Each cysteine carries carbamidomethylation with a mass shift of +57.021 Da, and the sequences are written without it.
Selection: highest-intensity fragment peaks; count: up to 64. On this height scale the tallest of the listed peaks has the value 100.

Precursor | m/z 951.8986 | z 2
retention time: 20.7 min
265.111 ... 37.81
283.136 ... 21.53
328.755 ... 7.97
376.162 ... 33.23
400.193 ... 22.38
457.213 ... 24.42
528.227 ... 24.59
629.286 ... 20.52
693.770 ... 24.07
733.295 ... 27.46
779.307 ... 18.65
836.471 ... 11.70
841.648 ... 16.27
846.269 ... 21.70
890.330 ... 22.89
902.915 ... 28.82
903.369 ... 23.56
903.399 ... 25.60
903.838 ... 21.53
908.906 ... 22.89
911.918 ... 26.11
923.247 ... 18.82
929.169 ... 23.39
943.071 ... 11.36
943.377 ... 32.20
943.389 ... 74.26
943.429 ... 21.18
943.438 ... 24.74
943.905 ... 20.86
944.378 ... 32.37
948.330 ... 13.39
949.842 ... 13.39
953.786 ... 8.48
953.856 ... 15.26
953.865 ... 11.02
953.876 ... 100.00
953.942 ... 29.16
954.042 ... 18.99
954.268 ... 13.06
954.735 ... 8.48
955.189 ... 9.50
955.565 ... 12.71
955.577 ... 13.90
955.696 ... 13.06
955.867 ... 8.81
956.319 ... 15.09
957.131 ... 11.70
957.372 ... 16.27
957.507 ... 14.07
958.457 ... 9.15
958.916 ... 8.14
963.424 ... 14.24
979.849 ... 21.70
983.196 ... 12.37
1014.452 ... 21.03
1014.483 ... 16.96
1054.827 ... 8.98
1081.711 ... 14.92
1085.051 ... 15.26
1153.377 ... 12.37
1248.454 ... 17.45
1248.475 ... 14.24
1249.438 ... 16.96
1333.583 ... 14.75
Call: RNEGVVGGEDY(+79.97)EEVDR
Confidence: fairly confident, 90%
Modified residues: phosphorylation on Y11
Molecular formula: C74H116N23O34P
Calculated monoisotopic mass: 1901.7793 Da
Matched intensity: 16%
Taxon: Homo sapiens
Explained peaks:
400.193: b3
457.213: b4
629.286: y5-H2O
890.330: y6
902.915: precursor-H3PO4++
943.389: precursor-NH3++
1248.454: y10

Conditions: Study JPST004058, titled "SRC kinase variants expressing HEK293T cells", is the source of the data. The specimen is from Homo sapiens. Experimental condition: strain: HEK293T; material: cell lysate; extract: TiO2 phosphopeptide enrichment. The proteins underwent trypsin digestion.